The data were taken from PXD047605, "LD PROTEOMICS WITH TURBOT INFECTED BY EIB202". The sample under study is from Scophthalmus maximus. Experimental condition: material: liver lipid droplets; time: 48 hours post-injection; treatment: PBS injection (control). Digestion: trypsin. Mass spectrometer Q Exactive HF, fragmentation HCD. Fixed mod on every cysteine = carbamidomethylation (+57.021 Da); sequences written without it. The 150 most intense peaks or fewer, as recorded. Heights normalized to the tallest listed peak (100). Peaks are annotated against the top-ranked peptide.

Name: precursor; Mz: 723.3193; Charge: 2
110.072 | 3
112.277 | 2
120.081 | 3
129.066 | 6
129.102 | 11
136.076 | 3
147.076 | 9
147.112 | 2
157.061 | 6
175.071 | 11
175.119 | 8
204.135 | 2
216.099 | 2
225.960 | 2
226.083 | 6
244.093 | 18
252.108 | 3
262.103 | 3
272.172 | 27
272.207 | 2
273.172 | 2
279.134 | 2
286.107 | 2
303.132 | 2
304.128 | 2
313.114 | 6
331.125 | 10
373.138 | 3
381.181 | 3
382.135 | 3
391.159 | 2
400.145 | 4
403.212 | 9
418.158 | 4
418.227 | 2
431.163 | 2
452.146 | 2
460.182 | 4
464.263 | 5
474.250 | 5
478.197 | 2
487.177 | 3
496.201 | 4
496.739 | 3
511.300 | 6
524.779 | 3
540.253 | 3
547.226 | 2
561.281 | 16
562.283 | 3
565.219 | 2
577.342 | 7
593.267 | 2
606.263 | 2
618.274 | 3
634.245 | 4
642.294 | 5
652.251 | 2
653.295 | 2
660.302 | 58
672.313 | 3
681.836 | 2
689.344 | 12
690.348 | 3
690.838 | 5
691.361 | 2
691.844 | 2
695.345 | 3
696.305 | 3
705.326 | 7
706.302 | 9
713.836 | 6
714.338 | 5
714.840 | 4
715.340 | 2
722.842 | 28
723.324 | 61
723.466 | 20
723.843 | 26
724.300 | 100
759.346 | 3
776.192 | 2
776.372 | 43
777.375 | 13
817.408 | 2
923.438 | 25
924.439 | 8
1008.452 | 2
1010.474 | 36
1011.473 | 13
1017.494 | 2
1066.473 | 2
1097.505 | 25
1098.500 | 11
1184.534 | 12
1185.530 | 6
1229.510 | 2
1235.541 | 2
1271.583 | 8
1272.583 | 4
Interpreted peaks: 175.119 -> y1 | 272.172 -> y2 | 403.212 -> y3 | 474.250 -> y4 | 561.281 -> y5 | 689.344 -> y6 | 776.372 -> y7 | 923.438 -> y8 | 1010.474 -> y9 | 1097.505 -> y10 | 1184.534 -> y11 | 175.071 -> b2 | 262.103 -> b3 | 672.313 -> y6-NH3 | 759.346 -> y7-NH3 | 496.739 -> y9-H2O++ | 540.253 -> y10-H2O++ | 157.061 -> b2-H2O | 244.093 -> b3-H2O | 331.125 -> b4-H2O | 418.158 -> b5-H2O | 652.251 -> b7-H2O | 147.076 -> a2 | 723.324 -> precursor++ | 216.099 -> SQ internal | 303.132 -> SQS internal | 120.081 -> imm(F) | 273.172 -> y2 isotope | 562.283 -> y5 isotope | 690.348 -> y6 isotope | 777.375 -> y7 isotope | 924.439 -> y8 isotope | 1011.473 -> y9 isotope | 1098.500 -> y10 isotope | 1185.530 -> y11 isotope
Proposed peptide: SSSSSSFSQSAMPR
Match confidence: 0.99
Modified residues: none
Calculated mass: 1444.6253 Da
Error: -0.8 ppm
Bond coverage: 12 of 13
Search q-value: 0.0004
Observed mass: 1444.624 Da
Residues whose order the peaks leave open: none